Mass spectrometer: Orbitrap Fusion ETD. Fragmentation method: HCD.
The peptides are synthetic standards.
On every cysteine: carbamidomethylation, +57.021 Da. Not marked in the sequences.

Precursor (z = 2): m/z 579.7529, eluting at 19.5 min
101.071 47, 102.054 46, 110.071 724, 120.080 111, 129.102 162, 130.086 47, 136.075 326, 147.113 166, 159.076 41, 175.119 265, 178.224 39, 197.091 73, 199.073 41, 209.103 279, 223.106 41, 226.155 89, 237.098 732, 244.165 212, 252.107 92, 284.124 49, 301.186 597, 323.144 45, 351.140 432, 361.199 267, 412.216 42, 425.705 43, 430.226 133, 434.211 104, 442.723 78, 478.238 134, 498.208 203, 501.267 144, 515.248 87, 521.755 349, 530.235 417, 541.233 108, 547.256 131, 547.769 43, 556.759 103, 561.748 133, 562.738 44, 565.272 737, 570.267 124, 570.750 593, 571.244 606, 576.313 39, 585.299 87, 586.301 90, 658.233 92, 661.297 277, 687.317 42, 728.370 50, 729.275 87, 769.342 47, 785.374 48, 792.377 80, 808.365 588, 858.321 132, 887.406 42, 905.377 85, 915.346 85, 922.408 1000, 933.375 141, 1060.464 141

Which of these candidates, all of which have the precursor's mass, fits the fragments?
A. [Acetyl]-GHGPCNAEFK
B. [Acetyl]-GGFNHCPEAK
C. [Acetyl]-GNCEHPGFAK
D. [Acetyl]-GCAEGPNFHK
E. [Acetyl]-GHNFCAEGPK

E, that is, [Acetyl]-GHNFCAEGPK.

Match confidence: high, 85%
Identified fragments: {"immonium E": 102.054, "immonium H": 110.071, "immonium F": 120.080, "y1-H2O": 129.102, "y1-NH3": 130.086, "y1": 147.113, "a2": 209.103, "y2-H2O": 226.155, "b2": 237.098, "y2": 244.165, "int(HN)": 252.107, "int(EGP)": 284.124, "y3": 301.186, "a3": 323.144, "b3": 351.140, "y4-H2O": 412.216, "y4": 430.226, "b4": 498.208, "y5": 501.267, "y9^2+": 530.235, "precursor-H2O^2+": 570.750, "precursor-NH3^2+": 571.244, "b5": 658.233, "y6": 661.297, "b6": 729.275, "y7": 808.365, "b7": 858.321, "y8-NH3": 905.377, "b8": 915.346, "y8": 922.408}